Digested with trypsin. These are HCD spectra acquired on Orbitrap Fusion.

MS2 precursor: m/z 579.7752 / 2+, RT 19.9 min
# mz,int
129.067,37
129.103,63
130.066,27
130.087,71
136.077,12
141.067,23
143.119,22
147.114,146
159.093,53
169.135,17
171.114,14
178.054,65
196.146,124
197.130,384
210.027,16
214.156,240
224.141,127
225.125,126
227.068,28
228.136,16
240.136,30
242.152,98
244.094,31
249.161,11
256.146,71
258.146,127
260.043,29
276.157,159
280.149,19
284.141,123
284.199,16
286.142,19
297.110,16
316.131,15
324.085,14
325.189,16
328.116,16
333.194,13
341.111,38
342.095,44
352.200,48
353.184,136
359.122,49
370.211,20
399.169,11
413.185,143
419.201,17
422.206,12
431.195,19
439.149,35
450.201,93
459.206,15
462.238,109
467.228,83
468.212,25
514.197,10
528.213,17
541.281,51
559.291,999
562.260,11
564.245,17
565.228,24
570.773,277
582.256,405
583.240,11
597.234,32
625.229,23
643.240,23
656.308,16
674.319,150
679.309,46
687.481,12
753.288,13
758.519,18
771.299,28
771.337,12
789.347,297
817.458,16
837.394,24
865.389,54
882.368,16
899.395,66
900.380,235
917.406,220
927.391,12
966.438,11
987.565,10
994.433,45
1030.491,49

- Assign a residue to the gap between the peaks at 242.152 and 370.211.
  The gap is 128.059, which matches glutamine (Q), residue mass 128.059.

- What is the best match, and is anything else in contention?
  QLQDDPWEK [almost certain]

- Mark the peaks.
  129.103 [y1-H2O]; 130.087 [y1-NH3]; 147.114 [y1]; 159.093 [imm. W]; 214.156 [a2]; 224.141 [b2-H2O]; 225.125 [b2-NH3]; 242.152 [b2]; 244.094 [internal-QD]; 256.146 [internal-PW-CO]; 258.146 [y2-H2O]; 276.157 [y2]; 280.149 [y4++]; 284.141 [internal-PW]; 316.131 [internal-WE]; 328.116 [internal-DDP]; 352.200 [b3-H2O]; 353.184 [b3-NH3]; 359.122 [internal-QDD]; 370.211 [b3]; 399.169 [internal-DPW]; 413.185 [internal-PWE]; 450.201 [y7-H2O++]; 459.206 [y7++]; 462.238 [y3]; 467.228 [b4-H2O]; 468.212 [b4-NH3]; 514.197 [internal-DDPW]; 528.213 [internal-DPWE]; 541.281 [y4-H2O]; 559.291 [y4]; 570.773 [prec-H2O++]; 582.256 [b5-H2O]; 583.240 [b5-NH3]; 656.308 [y5-H2O]; 674.319 [y5]; 679.309 [b6-H2O]; 771.337 [y6-H2O]; 789.347 [y6]; 865.389 [b7-H2O]; 899.395 [y7-H2O]; 900.380 [y7-NH3]; 917.406 [y7]; 994.433 [b8-H2O]; 1030.491 [y8]

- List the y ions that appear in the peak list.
  y1, y2, y3, y4, y5, y6, y7 and y8.